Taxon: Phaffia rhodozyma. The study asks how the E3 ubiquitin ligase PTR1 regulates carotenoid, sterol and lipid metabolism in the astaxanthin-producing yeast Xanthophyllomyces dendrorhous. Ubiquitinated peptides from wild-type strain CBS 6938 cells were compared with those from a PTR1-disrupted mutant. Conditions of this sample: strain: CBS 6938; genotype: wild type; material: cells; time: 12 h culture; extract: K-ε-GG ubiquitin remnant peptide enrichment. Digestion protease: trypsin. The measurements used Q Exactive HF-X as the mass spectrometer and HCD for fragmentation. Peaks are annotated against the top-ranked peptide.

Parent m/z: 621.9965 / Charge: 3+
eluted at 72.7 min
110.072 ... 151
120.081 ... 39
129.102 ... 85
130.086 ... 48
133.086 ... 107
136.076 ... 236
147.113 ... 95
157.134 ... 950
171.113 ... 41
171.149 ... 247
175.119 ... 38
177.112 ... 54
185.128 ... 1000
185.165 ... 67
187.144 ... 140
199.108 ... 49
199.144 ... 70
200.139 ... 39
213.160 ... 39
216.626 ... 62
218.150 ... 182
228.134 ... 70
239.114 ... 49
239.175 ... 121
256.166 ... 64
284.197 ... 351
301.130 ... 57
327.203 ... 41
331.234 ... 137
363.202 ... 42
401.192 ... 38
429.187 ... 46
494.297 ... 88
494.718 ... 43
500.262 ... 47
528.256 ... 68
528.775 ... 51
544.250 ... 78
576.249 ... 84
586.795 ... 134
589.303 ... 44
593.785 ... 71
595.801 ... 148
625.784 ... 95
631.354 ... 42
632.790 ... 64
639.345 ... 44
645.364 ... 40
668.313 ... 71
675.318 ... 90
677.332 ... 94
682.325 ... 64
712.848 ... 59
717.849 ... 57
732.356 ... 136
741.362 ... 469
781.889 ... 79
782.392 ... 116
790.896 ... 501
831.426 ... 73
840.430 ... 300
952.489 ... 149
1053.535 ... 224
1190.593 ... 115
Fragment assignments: 110.072 imm(H); 120.081 imm(F); 129.102 y1-H2O; 130.086 y1-NH3; 136.076 imm(Y); 147.113 y1; 157.134 a2; 171.149 int(VV-CO); 185.128 b2; 185.165 int(LV-CO); 199.144 int(VV); 200.139 y2-H2O; 213.160 int(LV); 218.150 y2; 228.134 int(VGA); 239.114 int(HT); 256.166 int(VVG); 284.197 b3; 301.130 int(YH); 327.203 int(VVGA); 331.234 y3; 429.187 int(GAYH); 494.297 y4; 500.262 b10++; 586.795 y10-H2O++; 595.801 y10++; 631.354 y5; 677.332 y11++; 712.848 y12++; 732.356 y13-H2O++; 741.362 y13++; 781.889 y14-H2O++; 782.392 y14-H2O++ 13C; 790.896 y14++; 831.426 y15-H2O++; 840.430 y15++; 952.489 y8; 1053.535 y9; 1190.593 y10
Top candidate: ALVVGAYHTSFSHYLAK
Conf.: secure
PTMs: none
Precursor error: -0.1 ppm
Intensity explained: 81%
Bonds covered: 14 of 16
Neutral mass: 1862.968 Da